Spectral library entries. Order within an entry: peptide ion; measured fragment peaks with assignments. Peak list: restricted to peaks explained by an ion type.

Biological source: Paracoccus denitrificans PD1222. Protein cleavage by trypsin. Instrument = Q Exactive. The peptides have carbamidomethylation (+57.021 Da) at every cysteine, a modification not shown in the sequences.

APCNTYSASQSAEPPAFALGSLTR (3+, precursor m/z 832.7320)
175.119 ; intensité 0.03 (y1)
195.113 ; intensité 0.02 (int PP)
198.088 ; intensité 0.06 (int NT-H2O)
201.087 ; intensité 0.04 (int AE)
216.098 ; intensité 0.05 (int NT)
258.090 ; intensité 0.02 (int PC)
266.150 ; intensité 0.05 (int PPA)
288.119 ; intensité 0.03 (int SAE)
316.166 ; intensité 0.03 (int PAF)
372.134 ; intensité 0.05 (int PCN)
387.202 ; intensité 0.03 (int PAFA)
413.219 ; intensité 0.03 (int PPAF)
443.174 ; intensité 0.02 (b4)
473.181 ; intensité 0.04 (int PCNT)
476.283 ; intensité 0.02 (y4)
484.256 ; intensité 0.03 (int PPAFA)
516.796 ; intensité 0.10 (y10++)
533.305 ; intensité 0.11 (y5)
544.220 ; intensité 0.04 (b5)
565.322 ; intensité 1.00 (y11++)
636.244 ; intensité 0.03 (int PCNTY)
646.388 ; intensité 0.09 (y6)
689.270 ; intensité 0.03 (b6-H2O)
690.258 ; intensité 0.02 (b6-NH3)
707.282 ; intensité 0.07 (b6)
717.425 ; intensité 0.11 (y7)
776.304 ; intensité 0.05 (b7-H2O)
794.314 ; intensité 0.05 (b7)
847.340 ; intensité 0.04 (b8-H2O)
848.332 ; intensité 0.04 (b8-NH3)
864.493 ; intensité 0.11 (y8)
865.350 ; intensité 0.08 (b8)
934.372 ; intensité 0.04 (b9-H2O)
935.364 ; intensité 0.02 (b9-NH3)
935.533 ; intensité 0.08 (y9)
952.382 ; intensité 0.03 (b9)
1032.585 ; intensité 0.26 (y10)
1080.438 ; intensité 0.03 (b10)
1112.619 ; intensité 0.03 (y11-NH3)
1129.637 ; intensité 0.73 (y11)
1149.460 ; intensité 0.05 (b11-H2O)
1167.469 ; intensité 0.02 (b11)
1220.504 ; intensité 0.02 (b12-H2O)
1258.682 ; intensité 0.08 (y12)
1329.719 ; intensité 0.03 (y13)
1349.543 ; intensité 0.02 (b13-H2O)
1350.540 ; intensité 0.03 (b13-NH3)
1367.556 ; intensité 0.08 (b13)
1416.753 ; intensité 0.02 (y14)
Probability: 98%

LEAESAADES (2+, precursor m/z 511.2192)
84.045 ; intensité 0.31 (imm E-H2O)
86.097 ; intensité 0.48 (imm L/I)
88.040 ; intensité 0.26 (y1-H2O)
102.056 ; intensité 0.88 (imm E)
106.050 ; intensité 1.00 (y1)
143.081 ; intensité 0.02 (int AA)
159.077 ; intensité 0.10 (int SA)
173.092 ; intensité 0.03 (int EA-CO)
183.077 ; intensité 0.02 (int EA-H2O)
187.072 ; intensité 0.16 (int AD)
201.087 ; intensité 0.18 (int EA)
212.103 ; intensité 0.03 (int SAA-H2O)
215.139 ; intensité 0.33 (a2)
217.082 ; intensité 0.67 (y2-H2O)
230.113 ; intensité 0.07 (int SAA)
235.092 ; intensité 0.07 (y2)
243.134 ; intensité 0.41 (b2)
245.077 ; intensité 0.42 (int DE)
258.109 ; intensité 0.06 (int AAD)
270.109 ; intensité 0.10 (int AES-H2O)
288.119 ; intensité 0.12 (int AES)
312.120 ; intensité 0.04 (int EAE-H2O)
314.172 ; intensité 0.19 (b3)
316.115 ; intensité 0.07 (int ADE)
330.129 ; intensité 0.04 (int EAE)
332.110 ; intensité 0.15 (y3-H2O)
345.141 ; intensité 0.10 (int SAAD)
359.156 ; intensité 0.08 (int AESA)
403.146 ; intensité 0.04 (y4-H2O)
415.218 ; intensité 0.03 (a4)
443.219 ; intensité 0.06 (b4)
474.185 ; intensité 0.06 (y5-H2O)
530.245 ; intensité 0.03 (b5)
561.214 ; intensité 0.02 (y6-H2O)
583.274 ; intensité 0.05 (b6-H2O)
601.286 ; intensité 0.08 (b6)
787.345 ; intensité 0.05 (b8)
Probability: 99%

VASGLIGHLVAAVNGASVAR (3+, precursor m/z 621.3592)
143.118 ; intensité 0.79 (a2)
159.077 ; intensité 0.23 (int AS)
171.113 ; intensité 0.71 (b2)
175.119 ; intensité 0.61 (y1)
185.165 ; intensité 0.23 (int LV-CO)
195.088 ; intensité 0.21 (int GH)
199.181 ; intensité 0.51 (int LI-CO)
213.160 ; intensité 0.18 (int LV)
227.176 ; intensité 0.24 (int LI)
242.151 ; intensité 0.19 (int VAA)
246.157 ; intensité 0.09 (y2)
258.145 ; intensité 0.20 (b3)
308.172 ; intensité 0.16 (int IGH)
432.258 ; intensité 0.27 (y4)
503.292 ; intensité 0.19 (y5)
543.287 ; intensité 0.20 (y6-NH3)
560.316 ; intensité 0.55 (y6)
657.334 ; intensité 0.15 (y7-NH3)
674.359 ; intensité 1.00 (y7)
773.427 ; intensité 0.28 (y8)
844.462 ; intensité 0.28 (y9)
846.476 ; intensité 0.19 (y18++)
848.502 ; intensité 0.43 (b9)
898.471 ; intensité 0.09 (y10-NH3)
915.505 ; intensité 0.52 (y10)
1014.568 ; intensité 0.29 (y11)
1018.609 ; intensité 0.20 (b11)
1089.643 ; intensité 0.29 (b12)
1127.657 ; intensité 0.18 (y12)
1321.721 ; intensité 0.16 (y14)
Probability: 99%

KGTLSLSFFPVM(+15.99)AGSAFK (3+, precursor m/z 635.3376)
147.113 ; intensité 0.20 (y1)
169.134 ; intensité 0.50 (int PV-CO)
183.113 ; intensité 0.04 (y3++)
197.129 ; intensité 0.24 (int PV)
207.113 ; intensité 0.06 (int SF-CO)
219.080 ; intensité 0.04 (int M(+15.99)A)
235.108 ; intensité 0.04 (int SF)
276.170 ; intensité 0.04 (y2-H2O)
294.181 ; intensité 0.14 (y2)
344.165 ; intensité 0.20 (int PVM(+15.99))
344.202 ; intensité 0.03 (b7++)
365.219 ; intensité 0.06 (y3)
400.256 ; intensité 0.03 (b4)
452.253 ; intensité 0.08 (y4)
462.237 ; intensité 0.70 (y9++)
487.289 ; intensité 0.06 (b5)
509.274 ; intensité 0.18 (y5)
535.771 ; intensité 0.07 (y10++)
536.275 ; intensité 0.07 (y10++ M+1)
580.311 ; intensité 0.33 (y6)
600.376 ; intensité 0.17 (b6)
663.347 ; intensité 0.43 (y7-CH4SO)
669.395 ; intensité 0.29 (b7-H2O)
687.406 ; intensité 0.34 (b7)
727.346 ; intensité 0.59 (y7)
762.416 ; intensité 0.19 (y8-CH4SO)
806.476 ; intensité 0.10 (a8)
816.460 ; intensité 0.28 (b8-H2O)
826.416 ; intensité 0.25 (y8)
834.472 ; intensité 1.00 (b8)
859.466 ; intensité 0.69 (y9-CH4SO)
923.466 ; intensité 0.85 (y9)
953.549 ; intensité 0.08 (a9)
963.527 ; intensité 0.12 (b9-H2O)
981.540 ; intensité 0.61 (b9)
Probability: 99%

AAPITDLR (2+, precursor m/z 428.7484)
70.066 ; intensité 1.00 (imm P)
86.097 ; intensité 0.35 (imm L/I)
115.087 ; intensité 0.34 (a2)
143.082 ; intensité 0.19 (b2)
158.093 ; intensité 0.01 (y1-NH3)
175.119 ; intensité 0.09 (y1)
183.149 ; intensité 0.86 (int PI-CO)
211.144 ; intensité 0.25 (int PI)
240.135 ; intensité 0.03 (b3)
288.203 ; intensité 0.85 (y2)
294.182 ; intensité 0.01 (int PIT-H2O)
312.193 ; intensité 0.03 (int PIT)
348.706 ; intensité 0.09 (y6-H2O++)
357.711 ; intensité 0.55 (y6++)
403.228 ; intensité 0.04 (y3)
504.278 ; intensité 0.59 (y4)
617.362 ; intensité 0.28 (y5)
714.415 ; intensité 0.23 (y6)
Probability: 99%